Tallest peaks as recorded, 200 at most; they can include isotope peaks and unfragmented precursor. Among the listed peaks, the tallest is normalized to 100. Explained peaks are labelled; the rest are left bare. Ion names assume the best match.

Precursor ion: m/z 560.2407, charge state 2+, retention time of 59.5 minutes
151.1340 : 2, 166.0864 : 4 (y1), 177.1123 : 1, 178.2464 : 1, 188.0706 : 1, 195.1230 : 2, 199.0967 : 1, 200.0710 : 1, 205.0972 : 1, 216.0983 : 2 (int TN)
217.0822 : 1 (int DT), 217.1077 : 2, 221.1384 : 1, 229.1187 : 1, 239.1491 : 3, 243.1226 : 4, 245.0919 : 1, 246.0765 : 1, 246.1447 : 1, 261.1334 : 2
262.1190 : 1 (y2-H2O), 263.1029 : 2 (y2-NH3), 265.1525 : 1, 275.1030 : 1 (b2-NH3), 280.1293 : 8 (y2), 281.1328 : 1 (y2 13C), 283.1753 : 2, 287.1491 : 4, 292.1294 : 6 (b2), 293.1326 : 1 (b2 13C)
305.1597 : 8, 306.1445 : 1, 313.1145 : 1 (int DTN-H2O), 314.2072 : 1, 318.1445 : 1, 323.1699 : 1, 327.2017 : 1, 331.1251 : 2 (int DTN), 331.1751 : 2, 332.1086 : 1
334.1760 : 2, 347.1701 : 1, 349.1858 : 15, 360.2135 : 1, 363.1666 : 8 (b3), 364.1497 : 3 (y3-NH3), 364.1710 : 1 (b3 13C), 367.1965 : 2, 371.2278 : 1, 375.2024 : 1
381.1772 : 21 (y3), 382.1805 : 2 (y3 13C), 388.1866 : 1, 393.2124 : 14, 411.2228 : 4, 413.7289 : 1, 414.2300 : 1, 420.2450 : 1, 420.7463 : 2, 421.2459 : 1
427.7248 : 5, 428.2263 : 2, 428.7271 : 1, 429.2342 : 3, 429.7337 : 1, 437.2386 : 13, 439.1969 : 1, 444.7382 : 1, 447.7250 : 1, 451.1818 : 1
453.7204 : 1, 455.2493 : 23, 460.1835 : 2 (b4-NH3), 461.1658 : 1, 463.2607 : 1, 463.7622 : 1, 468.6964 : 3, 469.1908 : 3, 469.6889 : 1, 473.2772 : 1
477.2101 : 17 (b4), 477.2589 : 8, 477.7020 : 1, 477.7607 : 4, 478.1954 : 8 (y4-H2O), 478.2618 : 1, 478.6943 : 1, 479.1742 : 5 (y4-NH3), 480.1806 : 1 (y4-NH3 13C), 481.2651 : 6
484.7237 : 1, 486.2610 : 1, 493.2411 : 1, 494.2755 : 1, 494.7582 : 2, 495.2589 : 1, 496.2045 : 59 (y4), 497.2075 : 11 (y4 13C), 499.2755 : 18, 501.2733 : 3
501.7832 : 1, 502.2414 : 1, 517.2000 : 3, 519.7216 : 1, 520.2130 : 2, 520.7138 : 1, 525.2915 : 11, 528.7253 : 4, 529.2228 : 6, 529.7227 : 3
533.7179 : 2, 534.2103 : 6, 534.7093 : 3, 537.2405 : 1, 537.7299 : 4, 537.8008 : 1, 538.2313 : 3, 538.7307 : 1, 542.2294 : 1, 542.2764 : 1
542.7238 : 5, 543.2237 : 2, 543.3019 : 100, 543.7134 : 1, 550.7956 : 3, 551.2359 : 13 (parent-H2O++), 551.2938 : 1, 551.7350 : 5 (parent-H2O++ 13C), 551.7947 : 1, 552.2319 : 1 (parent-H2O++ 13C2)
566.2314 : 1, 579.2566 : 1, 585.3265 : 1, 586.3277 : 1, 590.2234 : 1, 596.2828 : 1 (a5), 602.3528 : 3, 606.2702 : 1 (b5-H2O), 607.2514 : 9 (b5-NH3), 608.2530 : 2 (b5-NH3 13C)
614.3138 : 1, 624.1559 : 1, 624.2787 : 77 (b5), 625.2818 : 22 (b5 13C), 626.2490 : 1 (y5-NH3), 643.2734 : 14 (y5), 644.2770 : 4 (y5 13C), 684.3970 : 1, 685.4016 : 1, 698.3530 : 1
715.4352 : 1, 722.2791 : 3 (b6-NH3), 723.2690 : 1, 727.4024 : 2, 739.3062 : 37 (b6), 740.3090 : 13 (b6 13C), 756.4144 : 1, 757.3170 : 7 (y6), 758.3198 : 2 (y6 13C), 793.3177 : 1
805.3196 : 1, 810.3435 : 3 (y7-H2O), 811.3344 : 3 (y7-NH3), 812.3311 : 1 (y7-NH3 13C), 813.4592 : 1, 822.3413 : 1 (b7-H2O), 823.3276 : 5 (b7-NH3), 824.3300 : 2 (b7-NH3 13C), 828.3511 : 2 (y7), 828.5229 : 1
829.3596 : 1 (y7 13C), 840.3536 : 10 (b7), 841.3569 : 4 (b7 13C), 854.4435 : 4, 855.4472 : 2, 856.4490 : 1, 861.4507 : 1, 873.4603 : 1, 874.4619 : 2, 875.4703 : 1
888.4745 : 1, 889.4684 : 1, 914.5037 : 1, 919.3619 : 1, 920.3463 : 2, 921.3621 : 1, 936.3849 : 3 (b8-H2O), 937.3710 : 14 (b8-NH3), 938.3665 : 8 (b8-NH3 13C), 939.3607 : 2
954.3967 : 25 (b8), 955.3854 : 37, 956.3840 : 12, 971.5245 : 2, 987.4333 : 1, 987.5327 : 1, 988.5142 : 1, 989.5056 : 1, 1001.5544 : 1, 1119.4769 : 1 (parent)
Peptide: YQANFDTNF (near certain, 99%)
Formula: C51H66N12O17 | Calculated monoisotopic mass: 1118.4669 Da | Intensity explained: 50% | Cleavages seen: 7 of 8 | Protein: Cytoplasmic FMR1-interacting protein 2 (CYFIP2, Q96F07) | Position in protein: 38-46 | Organism: Homo sapiens | Measured neutral mass: 1118.467 Da | Order not fixed by the main ion series: Y1-Q2

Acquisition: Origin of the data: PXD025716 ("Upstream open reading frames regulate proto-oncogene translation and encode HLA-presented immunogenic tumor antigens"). Material from Homo sapiens was analysed. The sample: material: CD34-enriched hematopoietic progenitor cells from mobilized blood; clinical group: benign (no hematological malignancy); extract: HLA class I peptides (W6/32 immunoaffinity); method: nano-LC-MS/MS, Orbitrap Fusion Lumos, CID, positive. The peptides went into the measurement without being digested by a protease. Note that fragmentation was by CID.